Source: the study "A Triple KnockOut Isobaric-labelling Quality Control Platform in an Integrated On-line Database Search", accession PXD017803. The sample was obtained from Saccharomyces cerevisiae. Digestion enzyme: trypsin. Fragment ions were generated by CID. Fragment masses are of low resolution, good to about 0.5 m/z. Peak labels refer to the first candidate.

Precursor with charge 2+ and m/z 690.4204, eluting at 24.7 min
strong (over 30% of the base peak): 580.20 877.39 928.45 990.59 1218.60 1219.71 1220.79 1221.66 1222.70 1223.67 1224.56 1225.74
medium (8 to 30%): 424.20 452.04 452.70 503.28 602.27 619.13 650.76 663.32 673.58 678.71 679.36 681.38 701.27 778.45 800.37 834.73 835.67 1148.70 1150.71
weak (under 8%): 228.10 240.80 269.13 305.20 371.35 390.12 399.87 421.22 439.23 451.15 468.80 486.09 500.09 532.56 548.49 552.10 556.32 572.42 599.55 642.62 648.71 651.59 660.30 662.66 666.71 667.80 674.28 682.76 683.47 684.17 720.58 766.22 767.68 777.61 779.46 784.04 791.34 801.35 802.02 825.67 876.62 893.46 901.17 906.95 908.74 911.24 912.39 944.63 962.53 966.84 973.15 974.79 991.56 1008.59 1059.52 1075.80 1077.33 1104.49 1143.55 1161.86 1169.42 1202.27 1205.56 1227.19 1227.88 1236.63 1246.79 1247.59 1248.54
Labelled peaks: 390.12 -> y3+ +NTR, 503.28 -> y4+ +L, 602.27 -> y5+ +V, 701.27 -> y6+ +V, 800.37 -> y7+ +V, 928.45 -> y8+ +Q, 452.04 -> b1+ +(itraq8)-F, 580.20 -> b2+ +Q, 679.36 -> b3+ +V, 778.45 -> b4+ +V, 877.39 -> b5+ +V, 990.59 -> b6+ +L, 1104.49 -> b7+ +N, 1205.56 -> b8+ +T, 424.20 -> a1+, 681.38 -> p-H2O++, 779.46 -> b4+ isotope, 801.35 -> y7+ isotope, 991.56 -> b6+ isotope
Best hit: (itraq8)-FQVVVLNTR
Match probability: 99%
Alternatives: none in contention
PTMs: an iTRAQ 8-plex tag on the N-terminus
Elemental formula: C56[13C]7H106N17[15N]O16
Precursor mass error: +1.7 ppm
Share of listed intensity explained: 30%
Bonds covered: 8 of 8
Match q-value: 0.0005
Protein's organism: Saccharomyces cerevisiae
Neutral mass: 1378.826 Da
Residues the ladder does not order: none